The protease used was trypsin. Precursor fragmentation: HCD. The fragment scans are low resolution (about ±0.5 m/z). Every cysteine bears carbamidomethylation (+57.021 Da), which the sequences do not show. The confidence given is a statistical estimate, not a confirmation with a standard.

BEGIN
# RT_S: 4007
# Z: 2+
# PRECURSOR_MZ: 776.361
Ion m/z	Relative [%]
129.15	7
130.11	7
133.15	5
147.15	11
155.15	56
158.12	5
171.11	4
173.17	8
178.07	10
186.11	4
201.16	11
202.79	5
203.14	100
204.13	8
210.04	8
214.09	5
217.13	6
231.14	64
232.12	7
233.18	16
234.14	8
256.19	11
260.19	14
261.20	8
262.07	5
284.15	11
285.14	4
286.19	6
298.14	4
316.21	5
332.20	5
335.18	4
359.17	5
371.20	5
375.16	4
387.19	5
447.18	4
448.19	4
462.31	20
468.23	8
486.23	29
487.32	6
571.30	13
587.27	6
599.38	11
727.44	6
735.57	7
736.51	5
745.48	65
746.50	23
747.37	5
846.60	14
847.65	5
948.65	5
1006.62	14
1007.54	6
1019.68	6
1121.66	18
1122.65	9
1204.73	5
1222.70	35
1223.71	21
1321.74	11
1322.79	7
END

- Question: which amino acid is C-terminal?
  K = lysine.

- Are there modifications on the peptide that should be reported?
  None to report.

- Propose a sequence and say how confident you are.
  VMVTDCTPWSDIK
Certainty: high, 99%
Could also be: none in contention

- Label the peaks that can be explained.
  129.15 -> y_1-H2O | 130.11 -> y_1-NH3 | 147.15 -> y_1 | 203.14 -> a_2 | 231.14 -> b_2 | 260.19 -> y_2 | 375.16 -> y_3 | 462.31 -> y_4 | 727.44 -> y_6-H2O | 745.48 -> y_6 | 746.50 -> y_6 13C | 846.60 -> y_7 | 847.65 -> y_7 13C | 1006.62 -> y_8 | 1007.54 -> y_8 13C | 1121.66 -> y_9 | 1122.65 -> y_9 13C | 1204.73 -> y_10-H2O | 1222.70 -> y_10 | 1223.71 -> y_10 13C | 1321.74 -> y_11 | 1322.79 -> y_11 13C

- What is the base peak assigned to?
  Identity of m/z 203.14: a_2 - the first 2 residues (VM), charge 1+, minus CO.